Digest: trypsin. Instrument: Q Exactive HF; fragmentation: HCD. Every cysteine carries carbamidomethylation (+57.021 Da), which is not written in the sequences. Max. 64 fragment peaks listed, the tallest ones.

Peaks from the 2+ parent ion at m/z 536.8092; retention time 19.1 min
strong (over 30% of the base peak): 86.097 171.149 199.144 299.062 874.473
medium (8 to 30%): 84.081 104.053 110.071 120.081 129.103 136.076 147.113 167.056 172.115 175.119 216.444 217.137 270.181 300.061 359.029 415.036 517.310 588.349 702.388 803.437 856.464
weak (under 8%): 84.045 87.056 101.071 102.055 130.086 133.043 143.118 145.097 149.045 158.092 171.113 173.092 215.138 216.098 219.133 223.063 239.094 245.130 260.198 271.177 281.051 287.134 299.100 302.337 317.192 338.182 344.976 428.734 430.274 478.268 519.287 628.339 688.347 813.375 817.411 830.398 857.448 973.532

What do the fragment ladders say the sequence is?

The precursor m/z of 536.8092 at charge 2+ translates to a neutral mass of 1071.604 Da.

In the y series, reading runs from the C-terminus and begins at water plus a proton (19.018):
y1 175.119: +156.101 = R
y3 317.192: +142.073 = a gap consistent with A + A
y4 430.274: +113.082 = L/I
y5 517.310: +87.036 = S
y6 588.349: +71.039 = A
y7 702.388: +114.039 = N
y8 803.437: +101.049 = T
y9 874.473: +71.036 = A
y10 973.532: +99.059 = V
Spacing between the final y ion and MH+: 99.08 = V

Beginning at a proton (1.007), read the b ions from the N-terminus:
b2 199.144: +198.137 = a gap consistent with V + V
b3 270.181: +71.037 = A

Partial sequence: VVATNASL{142.073}R. Mass does not tell L from I, so L stands for either.

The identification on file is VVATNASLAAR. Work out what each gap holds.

142.073 Da is AA, whose residues add up to 142.074.
The peptide's calculated mass is 1071.604 Da.

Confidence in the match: almost certain
Fragment ions: {"a2": 171.149, "y9": 874.473, "b2": 199.144, "imm(L/I)": 86.097, "y7": 702.388, "y1": 175.119, "y8": 803.437, "y5": 517.310, "y6": 588.349, "b3": 270.181, "y9-H2O": 856.464, "y3": 317.192, "y4": 430.274, "y9-H2O(2+)": 428.734, "AT internal": 173.092, "VA internal": 171.113, "AT-CO internal": 145.097, "y9-NH3": 857.448, "imm(N)": 87.056, "VA-CO internal": 143.118, "y1-NH3": 158.092, "TN internal": 216.098, "y10": 973.532, "ATN internal": 287.134, "y10-H2O(2+)": 478.268}